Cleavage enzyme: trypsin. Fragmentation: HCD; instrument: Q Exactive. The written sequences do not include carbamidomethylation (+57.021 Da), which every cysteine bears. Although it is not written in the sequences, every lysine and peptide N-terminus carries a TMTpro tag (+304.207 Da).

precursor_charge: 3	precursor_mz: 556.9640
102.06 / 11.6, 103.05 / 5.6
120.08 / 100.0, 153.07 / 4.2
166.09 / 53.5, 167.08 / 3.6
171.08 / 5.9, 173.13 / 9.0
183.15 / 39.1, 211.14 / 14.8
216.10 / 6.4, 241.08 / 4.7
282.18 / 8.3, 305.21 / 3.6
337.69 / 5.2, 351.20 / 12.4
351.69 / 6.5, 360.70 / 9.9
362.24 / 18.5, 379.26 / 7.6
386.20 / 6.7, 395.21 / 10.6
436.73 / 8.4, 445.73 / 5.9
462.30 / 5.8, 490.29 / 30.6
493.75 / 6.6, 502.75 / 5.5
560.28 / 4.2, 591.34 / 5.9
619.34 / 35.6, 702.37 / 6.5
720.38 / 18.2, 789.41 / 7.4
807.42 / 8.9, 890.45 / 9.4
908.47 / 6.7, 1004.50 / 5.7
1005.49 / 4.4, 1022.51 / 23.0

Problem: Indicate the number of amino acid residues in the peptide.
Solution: Residue count: 13.

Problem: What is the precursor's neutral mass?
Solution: Neutral mass: 1667.870 Da; formula: (m/z − 1.00728) × 3.

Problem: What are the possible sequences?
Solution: GQETSTNPIASIF
Estimated probability: 99%
Competing matches: none found

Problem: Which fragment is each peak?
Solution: y1 +F 166.09 | b1 +G 362.24 | b2 +Q 490.29 | b3 +E 619.34 | b4 +T 720.38 | b5 +S 807.42 | b6 +T 908.47 | b7 +N 1022.51 | b4-18 702.37 | b5-18 789.41 | b6-18 890.45 | b7-18 1004.50 | b7-17 1005.49 | a2 462.30 | a3 591.34 | int(PI-28) 183.15 | int(PI) 211.14 | int(TN) 216.10 | int(PIA) 282.18 | E immonium 102.06 | F immonium 120.08 | whole tag 305.21

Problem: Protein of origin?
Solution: Isocitrate dehydrogenase [NADP] cytoplasmic (IDH1, O75874), residues 322 to 334.

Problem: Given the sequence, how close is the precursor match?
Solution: theoretical_mz=556.9636; error=+0.6 ppm.

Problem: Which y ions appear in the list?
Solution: y1.

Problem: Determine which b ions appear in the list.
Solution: b1, b2, b3, b4, b5, b6 and b7.